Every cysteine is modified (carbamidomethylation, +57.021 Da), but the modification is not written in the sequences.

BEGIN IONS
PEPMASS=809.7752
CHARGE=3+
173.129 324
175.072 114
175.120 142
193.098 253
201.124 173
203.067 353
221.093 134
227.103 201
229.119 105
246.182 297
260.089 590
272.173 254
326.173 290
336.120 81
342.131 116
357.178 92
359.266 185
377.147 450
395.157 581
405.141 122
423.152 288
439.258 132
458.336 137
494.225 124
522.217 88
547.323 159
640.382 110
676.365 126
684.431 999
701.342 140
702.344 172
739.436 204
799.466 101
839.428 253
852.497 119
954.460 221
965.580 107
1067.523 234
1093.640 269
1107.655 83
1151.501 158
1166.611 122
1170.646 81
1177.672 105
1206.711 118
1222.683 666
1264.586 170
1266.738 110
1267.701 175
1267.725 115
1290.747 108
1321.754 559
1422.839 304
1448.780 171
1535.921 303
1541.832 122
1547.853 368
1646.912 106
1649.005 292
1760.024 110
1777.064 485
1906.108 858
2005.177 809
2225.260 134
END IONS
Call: SDGYVEQIIRPTGLVDPEVIVK [0.99]
PTMs: none
Chemical formula: C109H179N27O35
Error: -0.8 ppm
Share of listed intensity explained: 58%
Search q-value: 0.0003
Species: Streptomyces rimosus
Precursor neutral mass: 2426.304 Da
Matched peaks: {"a(2)": 175.072, "GY-28 internal": 193.098, "VE-28 internal": 201.124, "b(2)": 203.067, "GY internal": 221.093, "PE internal": 227.103, "VE internal": 229.119, "y(2)": 246.182, "b(3)": 260.089, "PEV internal": 326.173, "DGY internal": 336.120, "DPE internal": 342.131, "VEQ internal": 357.178, "y(3)": 359.266, "a(4)": 395.157, "b(4)-18": 405.141, "b(4)": 423.152, "PEVI internal": 439.258, "y(4)": 458.336, "a(5)": 494.225, "b(5)": 522.217, "y(6)": 684.431, "y(7)": 799.466, "y(21)^2": 1170.646, "y(12)": 1266.738, "y(13)": 1422.839, "y(14)": 1535.921, "y(15)": 1649.005, "y(16)-17": 1760.024, "y(16)": 1777.064, "y(17)": 1906.108, "y(18)": 2005.177, "y(20)": 2225.260}

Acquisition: Sample from Streptomyces rimosus subsp. rimosus. Conditions of this sample: material: cells. Proteins were cut into peptides with trypsin. Spectra from Q Exactive HF. These are deconvoluted peaks, so an ion of higher charge, the precursor included, can appear at its 1+ m/z.